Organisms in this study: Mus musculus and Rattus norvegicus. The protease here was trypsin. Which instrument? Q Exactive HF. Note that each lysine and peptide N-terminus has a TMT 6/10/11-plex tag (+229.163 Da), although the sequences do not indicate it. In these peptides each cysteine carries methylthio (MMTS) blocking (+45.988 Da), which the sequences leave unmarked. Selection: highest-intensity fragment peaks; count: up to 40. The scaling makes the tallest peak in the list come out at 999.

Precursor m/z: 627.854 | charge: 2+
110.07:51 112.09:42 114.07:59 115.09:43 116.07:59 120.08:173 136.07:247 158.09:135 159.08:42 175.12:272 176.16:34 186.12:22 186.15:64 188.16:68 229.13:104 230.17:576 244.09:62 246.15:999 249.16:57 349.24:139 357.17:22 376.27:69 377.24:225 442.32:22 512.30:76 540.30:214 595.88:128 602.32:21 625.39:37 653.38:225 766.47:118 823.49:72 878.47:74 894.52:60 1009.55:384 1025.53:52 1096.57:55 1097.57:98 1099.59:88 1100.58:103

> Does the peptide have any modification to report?
Nope.

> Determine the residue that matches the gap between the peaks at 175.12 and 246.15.
Subtraction gives 71.03, which matches the residue mass of alanine (A) (71.04).

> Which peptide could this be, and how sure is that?
FYLLGADAR 99%

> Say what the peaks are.
112.09 = immonium R-NH3, 120.08 = immonium F, 136.07 = immonium Y, 158.09 = y1-NH3+, 175.12 = y1+, 229.13 = y2-NH3+, 230.17 = tag ion, 244.09 = internal-GAD, 246.15 = y2+, 349.24 = a1+, 357.17 = internal-LGAD, 377.24 = b1+, 512.30 = a2+, 540.30 = b2+, 602.32 = y6+, 625.39 = a3+, 653.38 = b3+, 766.47 = b4+, 823.49 = b5+, 878.47 = y8+, 894.52 = b6+, 1009.55 = b7+

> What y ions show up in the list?
y1, y2, y6 and y8.

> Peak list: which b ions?
b1, b2, b3, b4, b5, b6 and b7.

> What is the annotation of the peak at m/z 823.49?
The ion observed at m/z 823.49 is b5+. It represents the first 5 residues (FYLLG), charge 1+.

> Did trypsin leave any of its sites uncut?
Missed sites: 0.